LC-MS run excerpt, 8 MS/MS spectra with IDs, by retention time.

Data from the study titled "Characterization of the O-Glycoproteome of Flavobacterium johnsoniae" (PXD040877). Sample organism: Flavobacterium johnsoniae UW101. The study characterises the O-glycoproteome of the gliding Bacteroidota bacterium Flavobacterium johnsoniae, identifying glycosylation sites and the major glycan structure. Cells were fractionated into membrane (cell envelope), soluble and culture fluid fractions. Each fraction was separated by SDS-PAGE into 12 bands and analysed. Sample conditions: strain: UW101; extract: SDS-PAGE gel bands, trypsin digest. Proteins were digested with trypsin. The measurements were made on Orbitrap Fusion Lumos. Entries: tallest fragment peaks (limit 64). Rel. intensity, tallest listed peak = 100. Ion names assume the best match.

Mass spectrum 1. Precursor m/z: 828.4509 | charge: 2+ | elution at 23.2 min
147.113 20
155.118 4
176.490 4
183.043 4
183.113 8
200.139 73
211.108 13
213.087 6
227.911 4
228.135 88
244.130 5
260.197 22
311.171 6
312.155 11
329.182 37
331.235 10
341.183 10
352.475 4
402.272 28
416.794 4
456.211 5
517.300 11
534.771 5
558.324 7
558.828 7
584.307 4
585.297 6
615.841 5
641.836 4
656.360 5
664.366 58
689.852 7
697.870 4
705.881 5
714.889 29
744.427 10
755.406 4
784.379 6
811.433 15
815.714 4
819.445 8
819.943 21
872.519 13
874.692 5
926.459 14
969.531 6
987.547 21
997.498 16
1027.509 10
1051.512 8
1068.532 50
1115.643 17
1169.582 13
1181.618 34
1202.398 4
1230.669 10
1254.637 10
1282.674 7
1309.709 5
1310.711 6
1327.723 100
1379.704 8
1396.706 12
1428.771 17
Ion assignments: 1327.723 y(12); 228.135 b(2); 200.139 a(2); 664.366 y(12)++; 329.182 b(3); 714.889 y(13)++; 402.272 y(4); 260.197 y(2); 819.943 precursor-NH3++; 987.547 y(9); 147.113 y(1); 1115.643 y(10); 1428.771 y(13); 872.519 y(8); 211.108 b(2)-NH3; 1396.706 b(13); 517.300 y(5); 312.155 b(3)-NH3; 744.427 y(7); 1254.637 b(11); 341.183 int PDK; 331.235 y(3); 1230.669 y(11); 819.445 precursor-H2O++; 689.852 b(13)-H2O++; 558.828 y(10)++ iso1; 558.324 y(10)++; 311.171 b(3)-H2O; 1310.711 y(12)-H2O iso1; 213.087 int PD; 784.379 b(7); 969.531 y(9)-H2O; 705.881 y(13)-H2O++; 1309.709 y(12)-H2O; 615.841 y(11)++; 456.211 int PDKD; 244.130 int DK; 584.307 int PDKDK; 755.406 b(14)++
Best match: NLTPDKDKNIDAAIK, probability 0.99
Mass error: -1.1 ppm; Cleavages seen: 12 of 14; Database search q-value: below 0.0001; Order taken from the database: N1-L2, N9-I10

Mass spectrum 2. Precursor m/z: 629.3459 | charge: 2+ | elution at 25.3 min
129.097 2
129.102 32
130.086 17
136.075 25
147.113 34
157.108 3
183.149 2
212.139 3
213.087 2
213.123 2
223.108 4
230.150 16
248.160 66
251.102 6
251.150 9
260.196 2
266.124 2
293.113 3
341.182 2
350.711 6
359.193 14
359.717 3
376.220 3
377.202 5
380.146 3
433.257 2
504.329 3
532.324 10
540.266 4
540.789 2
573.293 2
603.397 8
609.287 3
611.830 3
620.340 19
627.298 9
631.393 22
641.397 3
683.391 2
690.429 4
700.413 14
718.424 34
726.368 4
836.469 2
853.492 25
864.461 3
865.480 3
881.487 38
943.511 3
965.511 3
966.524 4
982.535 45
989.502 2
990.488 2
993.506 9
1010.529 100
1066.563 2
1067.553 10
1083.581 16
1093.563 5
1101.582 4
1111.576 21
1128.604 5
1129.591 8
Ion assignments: 1010.529 b(8); 248.160 y(2); 982.535 a(8); 881.487 b(7); 718.424 b(6); 147.113 y(1); 129.102 y(1)-H2O; 136.075 imm. Y; 853.492 a(7); 631.393 b(5); 1111.576 b(9); 620.340 precursor-H2O++; 130.086 y(1)-NH3; 230.150 y(2)-H2O; 1083.581 y(9)-H2O; 700.413 b(6)-H2O; 359.193 y(3)-H2O; 532.324 b(4); 993.506 b(8)-NH3; 627.298 y(5); 603.397 a(5); 251.102 int SY; 350.711 b(6)-H2O++; 1093.563 b(9)-H2O; 377.202 y(3); 726.368 y(6); 223.108 int SY-CO; 540.266 y(4); 1101.582 y(9); 690.429 a(6); 380.146 int SYE; 504.329 a(4); 376.220 int LYV; 864.461 b(7)-NH3; 609.287 y(5)-H2O; 293.113 int YE; 359.717 b(6)++; 433.257 b(3)
Best match: RLYVVSYETK, probability 0.99
Mass error: +0.6 ppm; Cleavages seen: 8 of 9; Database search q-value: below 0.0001; Order taken from the database: L2-Y3

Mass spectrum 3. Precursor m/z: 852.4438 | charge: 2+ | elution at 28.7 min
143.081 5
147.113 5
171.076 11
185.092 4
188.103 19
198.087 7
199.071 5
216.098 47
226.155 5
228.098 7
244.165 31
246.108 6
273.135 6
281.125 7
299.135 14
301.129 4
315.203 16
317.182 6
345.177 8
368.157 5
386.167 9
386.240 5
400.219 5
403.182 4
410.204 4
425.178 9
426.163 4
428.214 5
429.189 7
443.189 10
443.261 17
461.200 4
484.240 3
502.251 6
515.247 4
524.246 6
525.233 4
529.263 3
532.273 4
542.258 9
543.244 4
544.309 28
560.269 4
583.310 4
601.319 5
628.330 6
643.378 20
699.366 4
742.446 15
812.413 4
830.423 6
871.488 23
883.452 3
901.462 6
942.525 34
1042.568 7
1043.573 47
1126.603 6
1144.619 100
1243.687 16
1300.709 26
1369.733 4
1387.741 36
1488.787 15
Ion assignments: 1144.619 y(12); 1043.573 y(11); 216.098 b(2); 1387.741 y(15); 942.525 y(10); 244.165 y(2); 544.309 y(6); 1300.709 y(14); 871.488 y(9); 643.378 y(7); 188.103 a(2); 443.261 y(5); 1243.687 y(13); 315.203 y(3); 742.446 y(8); 1488.787 y(16); 299.135 b(3)-H2O; 443.189 b(5)-H2O; 386.167 b(4)-H2O; 542.258 b(6)-H2O; 345.177 int TSGV; 198.087 b(2)-H2O; 228.098 int TSG-H2O; 1126.603 y(12)-H2O; 246.108 int TSG; 386.240 y(4); 199.071 b(2)-NH3; 226.155 y(2)-H2O; 147.113 y(1); 143.081 int AA; 543.244 b(6)-NH3; 403.182 int TTAE; 1369.733 y(15)-H2O; 532.273 a(6); 461.200 b(5); 560.269 b(6)
Best match: NTTSGVTTAEVVTGAAPK, probability 0.99
Mass error: -0.4 ppm; Cleavages seen: 16 of 17; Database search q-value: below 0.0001; Order taken from the database: N1-T2

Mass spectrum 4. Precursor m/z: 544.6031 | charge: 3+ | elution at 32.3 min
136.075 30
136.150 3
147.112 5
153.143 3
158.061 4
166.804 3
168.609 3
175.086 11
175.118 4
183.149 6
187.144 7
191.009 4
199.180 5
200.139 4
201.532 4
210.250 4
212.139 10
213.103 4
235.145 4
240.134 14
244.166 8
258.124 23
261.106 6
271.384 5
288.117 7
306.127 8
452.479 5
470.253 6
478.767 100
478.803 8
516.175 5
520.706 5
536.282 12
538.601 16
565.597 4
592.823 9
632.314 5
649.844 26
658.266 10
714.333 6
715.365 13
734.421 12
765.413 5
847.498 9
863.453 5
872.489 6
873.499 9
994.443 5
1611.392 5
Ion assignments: 478.767 y(8)++; 649.844 y(11)++; 538.601 precursor-H2O+++; 536.282 y(9)++; 658.266 b(5)-H2O; 592.823 y(10)++; 306.127 a(2); 470.253 y(8)-NH3++; 175.118 y(1)
Best match: WM(ox)NIDPLAEQSRR, probability 0.85; alternatively something else, probability 0.15
Mass error: -0.7 ppm; Cleavages seen: 5 of 12; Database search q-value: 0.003; Order taken from the database: W1-M2, P6-R12

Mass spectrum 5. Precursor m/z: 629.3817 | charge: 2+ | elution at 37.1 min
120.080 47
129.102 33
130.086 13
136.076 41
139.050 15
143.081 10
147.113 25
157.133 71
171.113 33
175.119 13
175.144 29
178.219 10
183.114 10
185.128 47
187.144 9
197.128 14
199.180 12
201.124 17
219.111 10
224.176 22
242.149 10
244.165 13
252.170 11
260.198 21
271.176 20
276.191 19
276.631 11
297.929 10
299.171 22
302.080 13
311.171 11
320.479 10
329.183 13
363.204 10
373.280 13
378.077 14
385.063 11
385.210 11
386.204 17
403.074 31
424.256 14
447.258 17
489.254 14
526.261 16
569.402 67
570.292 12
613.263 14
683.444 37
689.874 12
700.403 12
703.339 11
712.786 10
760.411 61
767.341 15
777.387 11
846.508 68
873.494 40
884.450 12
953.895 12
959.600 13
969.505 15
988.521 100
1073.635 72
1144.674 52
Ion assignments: 1073.635 y(10); 157.133 a(2); 846.508 y(7); 569.402 y(5); 1144.674 y(11); 185.128 b(2); 136.076 imm. Y; 683.444 y(6); 129.102 y(1)-H2O; 147.113 y(1); 299.171 b(4); 260.198 y(2); 271.176 a(4); 424.256 int NPVI; 373.280 y(3); 130.086 y(1)-NH3; 959.600 y(8); 311.171 int NPV; 242.149 b(3)
Best match: IAGGLYNPVILK, probability 0.99
Mass error: -0.3 ppm; Cleavages seen: 10 of 11; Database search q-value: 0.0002; Order taken from the database: P8-V9

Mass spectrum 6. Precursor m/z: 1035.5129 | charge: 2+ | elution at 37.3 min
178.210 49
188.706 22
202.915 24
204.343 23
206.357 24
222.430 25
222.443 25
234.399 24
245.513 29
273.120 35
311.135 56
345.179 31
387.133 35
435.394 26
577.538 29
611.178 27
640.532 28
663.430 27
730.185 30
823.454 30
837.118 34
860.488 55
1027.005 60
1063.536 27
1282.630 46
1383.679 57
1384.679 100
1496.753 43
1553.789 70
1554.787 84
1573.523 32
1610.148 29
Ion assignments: 1554.787 y(14) iso1; 1553.789 y(14); 1027.005 precursor-NH3++; 1383.679 y(12); 860.488 y(7); 1282.630 y(11); 1496.753 y(13); 387.133 b(4)-NH3; 273.120 b(3); 345.179 y(3)-H2O
Best match: QSGMLGLTGYSDLRDIESK, probability 0.90
Mass error: +0.6 ppm; Cleavages seen: 6 of 18; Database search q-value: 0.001; Order taken from the database: Q1-G3, M4-L5, G9-D12, L13-K19

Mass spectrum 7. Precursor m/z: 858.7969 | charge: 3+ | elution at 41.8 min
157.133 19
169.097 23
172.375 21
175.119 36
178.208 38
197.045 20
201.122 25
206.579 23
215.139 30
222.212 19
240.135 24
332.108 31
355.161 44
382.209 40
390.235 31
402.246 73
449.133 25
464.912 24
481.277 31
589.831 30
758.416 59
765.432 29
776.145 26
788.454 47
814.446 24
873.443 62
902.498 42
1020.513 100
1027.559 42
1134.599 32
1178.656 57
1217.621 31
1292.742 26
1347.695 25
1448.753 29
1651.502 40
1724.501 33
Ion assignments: 788.454 y(8); 902.498 y(9); 1027.559 b(10); 382.209 int PAVN; 1134.599 b(23)-H2O++; 481.277 int PAVNV; 390.235 y(4); 1448.753 y(15); 201.122 y(2)-NH3; 1347.695 y(14); 240.135 b(2)-H2O; 814.446 b(8)
Best match: EKGFALPAVNVTGSSTINGVLETAAK, probability 0.90
Mass error: -0.5 ppm; Cleavages seen: 7 of 25; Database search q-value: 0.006; Order taken from the database: E1-A8, V9-N10, G13-I17, G19-E22, T23-K26
Likely co-fragmented peptide: KPKPEQLAGIDIM(ox)IFDLQDVGAR [z=3] - 175.119 y(1); 402.246 y(4); 758.416 y(7); 873.443 y(8); 1020.513 y(9)

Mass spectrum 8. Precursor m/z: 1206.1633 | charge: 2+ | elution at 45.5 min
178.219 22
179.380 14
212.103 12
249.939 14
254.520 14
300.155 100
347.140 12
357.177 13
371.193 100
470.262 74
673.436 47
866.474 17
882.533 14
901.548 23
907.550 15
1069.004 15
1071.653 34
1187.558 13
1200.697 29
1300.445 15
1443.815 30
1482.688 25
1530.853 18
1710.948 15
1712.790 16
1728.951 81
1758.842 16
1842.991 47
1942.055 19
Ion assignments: 300.155 b(3); 371.193 b(4); 1728.951 y(17); 470.262 b(5); 1842.991 y(18); 673.436 y(6); 1071.653 y(10); 1443.815 y(14); 1200.697 y(11); 901.548 y(8); 1942.055 y(19); 1530.853 y(15); 1710.948 y(17)-H2O; 212.103 int NP
Best match: DAIAVVNPTSGSVEGILDLSGLRK, probability 0.90
Mass error: +2.2 ppm; Cleavages seen: 11 of 23; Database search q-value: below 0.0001; Order taken from the database: D1-I3, P8-T9, G11-V13, G15-I16, L17-D18, L19-K24